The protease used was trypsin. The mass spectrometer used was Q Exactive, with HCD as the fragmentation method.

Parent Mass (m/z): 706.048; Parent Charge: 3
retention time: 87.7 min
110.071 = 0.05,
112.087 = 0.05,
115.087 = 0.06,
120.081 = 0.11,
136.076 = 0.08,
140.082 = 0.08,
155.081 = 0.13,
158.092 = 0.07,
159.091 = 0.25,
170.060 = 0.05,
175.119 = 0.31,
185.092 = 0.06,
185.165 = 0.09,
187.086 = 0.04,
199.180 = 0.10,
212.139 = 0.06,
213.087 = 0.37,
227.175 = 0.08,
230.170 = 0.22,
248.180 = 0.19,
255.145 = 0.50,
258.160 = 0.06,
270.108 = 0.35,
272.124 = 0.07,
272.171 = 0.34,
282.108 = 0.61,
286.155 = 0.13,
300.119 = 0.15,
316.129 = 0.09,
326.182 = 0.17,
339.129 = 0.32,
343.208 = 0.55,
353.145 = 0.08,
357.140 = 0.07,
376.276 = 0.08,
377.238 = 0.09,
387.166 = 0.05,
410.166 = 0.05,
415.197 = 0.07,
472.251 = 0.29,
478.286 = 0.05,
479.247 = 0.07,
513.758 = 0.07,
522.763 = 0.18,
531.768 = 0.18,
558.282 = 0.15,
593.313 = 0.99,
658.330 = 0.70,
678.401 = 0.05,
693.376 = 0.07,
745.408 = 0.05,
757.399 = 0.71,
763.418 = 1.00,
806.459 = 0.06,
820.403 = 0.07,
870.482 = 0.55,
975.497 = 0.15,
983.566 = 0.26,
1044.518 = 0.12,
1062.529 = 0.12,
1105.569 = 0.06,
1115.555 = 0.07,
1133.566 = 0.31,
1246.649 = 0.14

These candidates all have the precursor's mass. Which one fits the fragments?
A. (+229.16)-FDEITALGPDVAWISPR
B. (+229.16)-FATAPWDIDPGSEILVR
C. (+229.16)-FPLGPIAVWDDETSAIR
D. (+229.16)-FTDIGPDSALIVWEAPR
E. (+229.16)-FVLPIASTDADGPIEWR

D, i.e. (+229.16)-FTDIGPDSALIVWEAPR.

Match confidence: 0.99
Peaks accounted for: immonium R-NH3 (112.087) | immonium F (120.081) | internal GP (155.081) | y1-NH3+ (158.092) | immonium W (159.091) | y1+ (175.119) | internal PD-CO (185.092) | internal LI-CO (199.180) | internal PD (213.087) | internal LI (227.175) | tag ion (230.170) | y2-NH3+ (255.145) | internal VW-CO (258.160) | internal GPD (270.108) | y2+ (272.171) | internal PDS-H2O (282.108) | internal VW (286.155) | internal PDS (300.119) | internal WE (316.129) | y3-NH3+ (326.182) | y3+ (343.208) | internal GPDS (357.140) | b1+ (377.238) | internal WEA (387.166) | internal VWE (415.197) | y4+ (472.251) | b2+ (478.286) | b3+ (593.313) | y5+ (658.330) | b5-H2O+ (745.408) | y6+ (757.399) | b5+ (763.418) | y7+ (870.482) | b7+ (975.497) | y8+ (983.566) | b8-H2O+ (1044.518) | b8+ (1062.529) | a9+ (1105.569) | b9-H2O+ (1115.555) | b9+ (1133.566) | b10+ (1246.649)